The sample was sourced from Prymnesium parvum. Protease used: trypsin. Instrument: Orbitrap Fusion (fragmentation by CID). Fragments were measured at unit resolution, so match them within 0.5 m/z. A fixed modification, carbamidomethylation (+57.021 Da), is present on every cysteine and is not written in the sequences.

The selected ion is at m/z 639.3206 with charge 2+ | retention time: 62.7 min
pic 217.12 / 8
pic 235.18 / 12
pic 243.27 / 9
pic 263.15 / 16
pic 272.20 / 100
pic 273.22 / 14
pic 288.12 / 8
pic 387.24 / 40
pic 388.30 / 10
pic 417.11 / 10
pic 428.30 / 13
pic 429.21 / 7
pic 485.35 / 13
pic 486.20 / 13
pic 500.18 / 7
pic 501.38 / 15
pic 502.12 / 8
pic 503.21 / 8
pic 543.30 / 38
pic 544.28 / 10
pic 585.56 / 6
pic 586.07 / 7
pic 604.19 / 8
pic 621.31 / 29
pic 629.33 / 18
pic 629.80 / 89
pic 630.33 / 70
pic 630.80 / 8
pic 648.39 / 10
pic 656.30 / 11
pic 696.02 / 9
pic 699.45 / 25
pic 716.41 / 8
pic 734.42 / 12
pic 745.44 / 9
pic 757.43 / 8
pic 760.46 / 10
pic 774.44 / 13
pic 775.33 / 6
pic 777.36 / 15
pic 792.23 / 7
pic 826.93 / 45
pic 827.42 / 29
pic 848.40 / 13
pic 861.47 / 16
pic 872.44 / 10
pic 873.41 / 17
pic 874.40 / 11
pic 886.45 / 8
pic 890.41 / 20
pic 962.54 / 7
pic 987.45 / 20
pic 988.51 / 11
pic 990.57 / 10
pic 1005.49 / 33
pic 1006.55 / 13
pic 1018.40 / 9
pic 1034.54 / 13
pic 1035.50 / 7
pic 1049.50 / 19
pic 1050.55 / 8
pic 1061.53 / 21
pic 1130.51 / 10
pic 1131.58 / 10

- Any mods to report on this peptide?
  No, none.

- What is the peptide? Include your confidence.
  SEAETMQLQLK
Confidence: confident, 99%

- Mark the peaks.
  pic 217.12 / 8 b2
pic 235.18 / 12 unknown
pic 243.27 / 9 unknown
pic 263.15 / 16 unknown
pic 272.20 / 100 unknown
pic 273.22 / 14 unknown
pic 288.12 / 8 b3
pic 387.24 / 40 unknown
pic 388.30 / 10 y3
pic 417.11 / 10 b4
pic 428.30 / 13 unknown
pic 429.21 / 7 unknown
pic 485.35 / 13 unknown
pic 486.20 / 13 unknown
pic 500.18 / 7 b5-H2O
pic 501.38 / 15 y4
pic 502.12 / 8 unknown
pic 503.21 / 8 unknown
pic 543.30 / 38 unknown
pic 544.28 / 10 unknown
pic 585.56 / 6 unknown
pic 586.07 / 7 unknown
pic 604.19 / 8 unknown
pic 621.31 / 29 a6
pic 629.33 / 18 y5
pic 629.80 / 89 unknown
pic 630.33 / 70 prec-H2O^2
pic 630.80 / 8 unknown
pic 648.39 / 10 unknown
pic 656.30 / 11 unknown
pic 696.02 / 9 unknown
pic 699.45 / 25 unknown
pic 716.41 / 8 unknown
pic 734.42 / 12 unknown
pic 745.44 / 9 unknown
pic 757.43 / 8 unknown
pic 760.46 / 10 y6
pic 774.44 / 13 unknown
pic 775.33 / 6 unknown
pic 777.36 / 15 b7
pic 792.23 / 7 unknown
pic 826.93 / 45 unknown
pic 827.42 / 29 unknown
pic 848.40 / 13 unknown
pic 861.47 / 16 y7
pic 872.44 / 10 b8-H2O
pic 873.41 / 17 b8-NH3
pic 874.40 / 11 b8-NH3 isotope
pic 886.45 / 8 unknown
pic 890.41 / 20 b8
pic 962.54 / 7 unknown
pic 987.45 / 20 unknown
pic 988.51 / 11 unknown
pic 990.57 / 10 y8
pic 1005.49 / 33 unknown
pic 1006.55 / 13 unknown
pic 1018.40 / 9 b9
pic 1034.54 / 13 unknown
pic 1035.50 / 7 unknown
pic 1049.50 / 19 unknown
pic 1050.55 / 8 unknown
pic 1061.53 / 21 y9
pic 1130.51 / 10 unknown
pic 1131.58 / 10 b10

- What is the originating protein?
  PH domain-containing protein (AB1Y20_002775, A0AB34JCS0), residues 334 to 344.

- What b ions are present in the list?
  b2, b3, b4, b7, b8, b9 and b10.

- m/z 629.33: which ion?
  The identity of the m/z 629.33 peak is y5: the last 5 residues (QLQLK), charge 1+.

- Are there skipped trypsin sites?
  No, none.